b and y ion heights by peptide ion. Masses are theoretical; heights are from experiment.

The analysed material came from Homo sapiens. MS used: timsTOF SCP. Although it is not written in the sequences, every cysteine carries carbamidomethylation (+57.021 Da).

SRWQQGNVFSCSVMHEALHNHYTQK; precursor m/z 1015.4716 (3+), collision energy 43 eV
478.738 : 100 = b8^2
790.384 : 66 = y6
857.401 : 93 = b7
1103.538 : 35 = b9
1240.607 : 82 = y10

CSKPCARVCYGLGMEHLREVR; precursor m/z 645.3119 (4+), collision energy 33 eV
248.070 : 53 = b2
376.165 : 99 = b3
405.241 : 76 = y6^2
560.246 : 11 = b9^2
648.846 : 66 = y11^2
704.285 : 59 = b6
730.377 : 100 = y12^2
810.393 : 66 = y13^2
859.927 : 63 = y14^2

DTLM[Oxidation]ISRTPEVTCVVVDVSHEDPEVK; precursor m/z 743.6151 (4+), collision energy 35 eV
217.082 : 31 = b2
246.181 : 40 = y2
330.166 : 38 = b3
375.224 : 5 = y3
417.213 : 17 = b7^2
427.206 : 25 = y7^2
467.737 : 56 = b8^2
470.722 : 29 = y8^2
472.277 : 41 = y4
477.201 : 73 = b4
516.263 : 21 = b9^2
520.256 : 49 = y9^2
577.770 : 15 = y10^2
580.784 : 68 = b10^2
587.304 : 21 = y5
590.285 : 47 = b5
627.304 : 33 = y11^2
630.319 : 31 = b11^2
676.838 : 64 = y12^2
677.317 : 9 = b6
680.842 : 32 = b12^2
716.346 : 25 = y6
726.372 : 65 = y13^2
760.858 : 10 = b13^2
806.388 : 78 = y14^2
810.392 : 15 = b14^2
833.419 : 100 = b7
853.405 : 26 = y7
856.912 : 75 = y15^2
859.926 : 12 = b15^2
906.446 : 24 = y16^2
934.466 : 26 = b8
940.437 : 24 = y8
970.967 : 26 = y17^2
1016.508 : 4 = b18^2
1019.494 : 34 = y18^2
1031.519 : 12 = b9
1039.505 : 9 = y9
1070.017 : 10 = y19^2
1128.554 : 10 = b20^2
1154.532 : 17 = y10
1160.562 : 21 = b10
1193.075 : 9 = b21^2
1253.601 : 10 = y11
1259.630 : 13 = b11
1352.669 : 2 = y12
1360.678 : 8 = b12
1520.708 : 4 = b13

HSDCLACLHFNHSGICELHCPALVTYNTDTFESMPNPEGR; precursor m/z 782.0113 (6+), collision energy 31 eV
335.169 : 43 = y6^2
400.690 : 48 = y7^2
458.236 : 50 = y4
508.727 : 31 = y9^2
572.279 : 34 = y5
669.331 : 100 = y6
678.285 : 15 = b11^2
800.372 : 27 = y7
887.404 : 21 = y8
979.433 : 44 = y17^2
1016.447 : 17 = y9
1268.565 : 33 = y22^2